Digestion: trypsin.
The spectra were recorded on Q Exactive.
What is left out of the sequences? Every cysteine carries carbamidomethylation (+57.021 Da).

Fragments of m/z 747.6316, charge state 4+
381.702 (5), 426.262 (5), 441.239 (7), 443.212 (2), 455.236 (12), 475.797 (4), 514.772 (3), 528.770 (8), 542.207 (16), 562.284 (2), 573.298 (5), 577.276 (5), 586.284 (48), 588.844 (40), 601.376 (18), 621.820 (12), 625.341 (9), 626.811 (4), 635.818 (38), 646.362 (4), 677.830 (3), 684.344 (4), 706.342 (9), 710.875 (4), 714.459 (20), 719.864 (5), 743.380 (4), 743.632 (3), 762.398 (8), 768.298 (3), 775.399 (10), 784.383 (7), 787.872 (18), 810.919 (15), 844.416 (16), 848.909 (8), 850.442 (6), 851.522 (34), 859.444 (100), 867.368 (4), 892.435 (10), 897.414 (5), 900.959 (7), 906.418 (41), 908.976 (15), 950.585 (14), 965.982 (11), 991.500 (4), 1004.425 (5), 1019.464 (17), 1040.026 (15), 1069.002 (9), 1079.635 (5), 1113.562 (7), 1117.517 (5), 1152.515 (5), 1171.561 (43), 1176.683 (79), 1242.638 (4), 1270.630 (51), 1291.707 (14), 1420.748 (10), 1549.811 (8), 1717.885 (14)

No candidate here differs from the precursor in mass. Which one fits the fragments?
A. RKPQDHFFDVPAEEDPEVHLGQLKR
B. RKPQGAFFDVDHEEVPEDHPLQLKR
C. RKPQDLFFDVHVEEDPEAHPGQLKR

Answer: A (RKPQDHFFDVPAEEDPEVHLGQLKR). Count the b and y ions that match: 37 for A, 1 for B and 2 for C.

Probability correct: 99%
Peak identities: {"381.702": "b6²⁺", "426.262": "y7²⁺", "455.236": "b7²⁺", "475.797": "y8²⁺", "528.770": "b8²⁺", "542.207": "internal-PAEED", "573.298": "y15³⁺", "577.276": "b9-H2O²⁺", "586.284": "b9²⁺", "588.844": "y10²⁺", "601.376": "y5", "625.341": "b5", "626.811": "b10-H2O²⁺", "635.818": "b10²⁺", "646.362": "y11²⁺", "684.344": "b11²⁺", "710.875": "y12²⁺", "714.459": "y6", "719.864": "b12²⁺", "743.380": "precursor-NH3⁴⁺", "743.632": "precursor-NH3⁴⁺ M+1", "762.398": "b6", "775.399": "y13²⁺", "784.383": "b13²⁺", "810.919": "y14²⁺", "848.909": "b14²⁺", "850.442": "y15-H2O²⁺", "851.522": "y7", "859.444": "y15²⁺", "892.435": "b7-NH3", "897.414": "b15-H2O²⁺", "906.418": "b15²⁺", "908.976": "y16²⁺", "950.585": "y8", "1019.464": "b17²⁺", "1040.026": "y18²⁺", "1069.002": "b18²⁺", "1079.635": "y9", "1113.562": "y19²⁺", "1171.561": "b9", "1176.683": "y10", "1242.638": "a10", "1270.630": "b10", "1291.707": "y11", "1420.748": "y12", "1717.885": "y15"}